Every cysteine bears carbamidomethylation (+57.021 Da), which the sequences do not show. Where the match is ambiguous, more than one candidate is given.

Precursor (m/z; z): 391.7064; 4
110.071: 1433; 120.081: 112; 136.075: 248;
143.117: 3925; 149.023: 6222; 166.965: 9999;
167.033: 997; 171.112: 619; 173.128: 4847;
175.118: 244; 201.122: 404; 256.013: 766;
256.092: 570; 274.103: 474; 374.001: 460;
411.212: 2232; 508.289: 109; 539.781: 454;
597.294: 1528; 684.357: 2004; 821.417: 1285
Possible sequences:
#1 GLSLDSAVHGALHMR, high, 90%
Modifications: none; Calculated mass: 1562.7987 Da; Precursor mass error: -1.4 ppm; Share of listed intensity explained: 38%; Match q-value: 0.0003; From protein: 2-dehydropantoate 2-reductase (PP_2325, Q88KG5); Organism: Pseudomonas putida; Order taken from the database: G1-L2, S3-L4, S6-V8, G10-M14
Identified fragments:
143.12 a2
411.21 y7++
684.36 y6
597.29 y11++
110.07 immonium H
821.42 y7
171.11 b2
256.09 int. DSA-H2O
274.10 int. DSA
539.78 y10++
175.12 y1

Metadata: Species sampled: Pseudomonas putida KT2440. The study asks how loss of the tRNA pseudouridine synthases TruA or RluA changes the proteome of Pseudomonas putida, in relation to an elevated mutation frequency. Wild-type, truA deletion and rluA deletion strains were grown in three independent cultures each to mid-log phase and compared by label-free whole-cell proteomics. Sample conditions: strain: PaW85 (KT2440 isogenic); material: whole cells; genotype: rluA deletion; medium: M9 glucose + casamino acids; time: mid-log phase. Digestion protease: trypsin. MS used: LTQ Orbitrap XL.